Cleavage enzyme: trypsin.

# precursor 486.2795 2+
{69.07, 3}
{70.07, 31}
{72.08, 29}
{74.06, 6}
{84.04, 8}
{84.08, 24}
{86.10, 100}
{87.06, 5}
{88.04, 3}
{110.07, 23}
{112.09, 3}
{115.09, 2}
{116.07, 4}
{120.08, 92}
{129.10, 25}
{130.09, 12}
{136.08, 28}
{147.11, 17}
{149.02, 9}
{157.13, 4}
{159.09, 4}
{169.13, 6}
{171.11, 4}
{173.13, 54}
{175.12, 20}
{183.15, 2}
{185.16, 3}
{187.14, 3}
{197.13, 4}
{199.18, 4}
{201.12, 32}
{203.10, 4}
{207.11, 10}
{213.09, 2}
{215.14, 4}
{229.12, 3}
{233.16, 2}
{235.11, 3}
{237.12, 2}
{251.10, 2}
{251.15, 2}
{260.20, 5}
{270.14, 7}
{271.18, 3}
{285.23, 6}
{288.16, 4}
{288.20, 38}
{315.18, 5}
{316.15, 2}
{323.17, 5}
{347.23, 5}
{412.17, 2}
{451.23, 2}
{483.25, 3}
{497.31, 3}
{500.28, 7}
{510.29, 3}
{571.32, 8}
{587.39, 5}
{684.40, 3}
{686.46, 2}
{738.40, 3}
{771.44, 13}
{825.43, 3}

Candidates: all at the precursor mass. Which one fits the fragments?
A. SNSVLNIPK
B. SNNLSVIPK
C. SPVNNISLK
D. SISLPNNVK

D
Count the b and y ions that match: 2 for A, 2 for B, 4 for C and 6 for D.

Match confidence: probable, 95%
Identified fragments: 147.11 [y(1)] | 571.32 [y(5)] | 684.40 [y(6)] | 771.44 [y(7)] | 201.12 [b(2)] | 288.16 [b(3)] | 129.10 [y(1)-H2O] | 130.09 [y(1)-NH3] | 270.14 [b(3)-H2O] | 173.13 [a(2)] | 70.07 [imm P] | 72.08 [imm V] | 84.08 [imm K-NH3] | 86.10 [imm L/I] | 87.06 [imm N]
Probable second peptide in the scan: FSDLYSLK/2 at m/z 486.76, with 235.11 [b(2)] | 260.20 [y(2)] | 347.23 [y(3)] | 510.29 [y(4)] | 738.40 [y(6)] | 825.43 [y(7)]